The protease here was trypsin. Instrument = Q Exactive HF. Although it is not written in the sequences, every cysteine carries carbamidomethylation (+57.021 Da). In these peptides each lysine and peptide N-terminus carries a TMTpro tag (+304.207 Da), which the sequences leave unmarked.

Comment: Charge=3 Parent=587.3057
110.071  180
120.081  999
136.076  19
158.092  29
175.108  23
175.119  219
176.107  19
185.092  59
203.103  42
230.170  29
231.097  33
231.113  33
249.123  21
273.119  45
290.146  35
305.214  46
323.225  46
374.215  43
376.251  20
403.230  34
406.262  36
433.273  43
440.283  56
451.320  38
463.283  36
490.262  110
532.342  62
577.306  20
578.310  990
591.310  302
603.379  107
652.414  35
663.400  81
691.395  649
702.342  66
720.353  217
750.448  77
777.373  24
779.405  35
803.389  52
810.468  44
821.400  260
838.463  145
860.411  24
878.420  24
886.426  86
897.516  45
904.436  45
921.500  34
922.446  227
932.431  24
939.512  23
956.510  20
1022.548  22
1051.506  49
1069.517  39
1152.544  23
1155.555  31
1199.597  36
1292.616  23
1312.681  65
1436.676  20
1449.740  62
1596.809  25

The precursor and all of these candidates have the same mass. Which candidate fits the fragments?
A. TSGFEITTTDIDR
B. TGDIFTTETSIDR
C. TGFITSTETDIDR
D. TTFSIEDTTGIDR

TGDIFTTETSIDR, choice B. In terms of matched b and y ions, the counts are 7 for A, 15 for B, 5 for C and 6 for D.

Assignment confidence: 99%
Assignments: y1 at 175.12, y2 at 290.15, y3 at 403.23, y4 at 490.26, y5 at 591.31, y6 at 720.35, y7 at 821.40, y8 at 922.45, y9 at 1069.52, b1 at 406.26, b2 at 463.28, b3 at 578.31, b4 at 691.40, b5 at 838.46, b6 at 939.51, y1-NH3 at 158.09, y2-NH3 at 273.12, y6-H2O at 702.34, y7-H2O at 803.39, y8-H2O at 904.44, y9-H2O at 1051.51, b6-H2O at 921.50, b7-H2O at 1022.55, a4 at 663.40, a5 at 810.47, internal TT-CO at 175.11, internal TT-H2O at 185.09, internal TT at 203.10, internal TE at 231.10, internal FT-H2O at 231.11, internal FT at 249.12, imm. F at 120.08, whole tag at 305.21